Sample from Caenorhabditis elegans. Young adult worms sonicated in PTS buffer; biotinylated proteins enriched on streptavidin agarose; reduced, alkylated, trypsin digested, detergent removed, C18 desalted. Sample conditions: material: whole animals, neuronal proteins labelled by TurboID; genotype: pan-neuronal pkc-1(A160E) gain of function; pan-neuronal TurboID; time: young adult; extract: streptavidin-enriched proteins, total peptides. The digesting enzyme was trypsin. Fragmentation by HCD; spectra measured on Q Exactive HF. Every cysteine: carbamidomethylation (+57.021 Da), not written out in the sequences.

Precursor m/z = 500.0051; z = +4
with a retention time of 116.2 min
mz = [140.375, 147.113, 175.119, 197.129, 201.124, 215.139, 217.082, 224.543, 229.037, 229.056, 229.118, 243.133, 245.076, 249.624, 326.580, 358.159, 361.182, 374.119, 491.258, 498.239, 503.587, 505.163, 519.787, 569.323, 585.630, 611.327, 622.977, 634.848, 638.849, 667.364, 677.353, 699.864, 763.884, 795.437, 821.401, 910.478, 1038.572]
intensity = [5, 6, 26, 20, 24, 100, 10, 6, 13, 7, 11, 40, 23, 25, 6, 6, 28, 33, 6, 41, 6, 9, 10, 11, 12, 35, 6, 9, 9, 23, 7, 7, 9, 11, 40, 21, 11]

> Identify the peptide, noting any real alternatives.
LEIDEEMVKDAILHGER, probability 99%

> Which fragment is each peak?
y(1) at 175.119 | y(3) at 361.182 | y(4) at 498.239 | y(4) 2+ at 249.624 | y(5) at 611.327 | y(7) at 795.437 | y(8) at 910.478 | y(9) at 1038.572 | y(9) 2+ at 519.787 | y(10) 2+ at 569.323 | y(11) 2+ at 634.848 | y(13) 2+ at 763.884 | y(14) 2+ at 821.401 | y(15) 3+ at 585.630 | b(2) at 243.133 | a(2) at 215.139 | ID-CO internal at 201.124 | DE-CO internal at 217.082 | ID internal at 229.118 | DE internal at 245.076 | EID internal at 358.159 | DEE internal at 374.119 | DEEM internal at 505.163

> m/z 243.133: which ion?
For m/z 243.133, the assignment is b(2): the first 2 residues (LE), charge 1+.